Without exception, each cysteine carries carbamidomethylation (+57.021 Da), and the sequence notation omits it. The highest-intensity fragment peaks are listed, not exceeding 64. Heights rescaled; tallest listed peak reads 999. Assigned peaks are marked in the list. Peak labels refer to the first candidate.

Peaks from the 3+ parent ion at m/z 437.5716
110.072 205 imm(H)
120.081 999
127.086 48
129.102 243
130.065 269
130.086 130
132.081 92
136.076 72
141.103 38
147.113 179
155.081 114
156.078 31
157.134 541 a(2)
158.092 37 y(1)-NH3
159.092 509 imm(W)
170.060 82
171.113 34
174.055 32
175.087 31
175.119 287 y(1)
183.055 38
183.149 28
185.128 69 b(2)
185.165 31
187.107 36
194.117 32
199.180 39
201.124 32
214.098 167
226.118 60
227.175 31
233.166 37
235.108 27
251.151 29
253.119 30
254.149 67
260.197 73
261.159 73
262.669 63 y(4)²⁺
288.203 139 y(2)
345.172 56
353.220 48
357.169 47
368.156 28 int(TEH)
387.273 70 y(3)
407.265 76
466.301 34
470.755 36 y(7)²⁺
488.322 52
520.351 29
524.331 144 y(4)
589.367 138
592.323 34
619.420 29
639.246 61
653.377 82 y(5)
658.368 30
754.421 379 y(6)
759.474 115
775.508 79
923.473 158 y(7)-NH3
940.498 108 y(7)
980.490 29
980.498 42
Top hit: AIWWTEHVLR (99%)
PTMs: none | Calculated mass: 1309.6931 Da | Explained intensity: 41% | Backbone bonds with an ion: 8 of 9 | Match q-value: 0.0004 | Precursor neutral mass: 1309.693 Da | Stretches of unproven order: A1-I2

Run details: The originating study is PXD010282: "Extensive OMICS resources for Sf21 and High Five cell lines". The study covers Spodoptera frugiperda and Trichoplusia ni. Conditions of this sample: strain: Sf21; material: cells; extract: tryptic peptides, high pH reversed-phase prefractionated; method: MaxQuant Andromeda peak list, HCD FTMS. Digestion was done with trypsin. Multiply charged fragments may be listed at their singly charged m/z, since the data were charge-deconvoluted.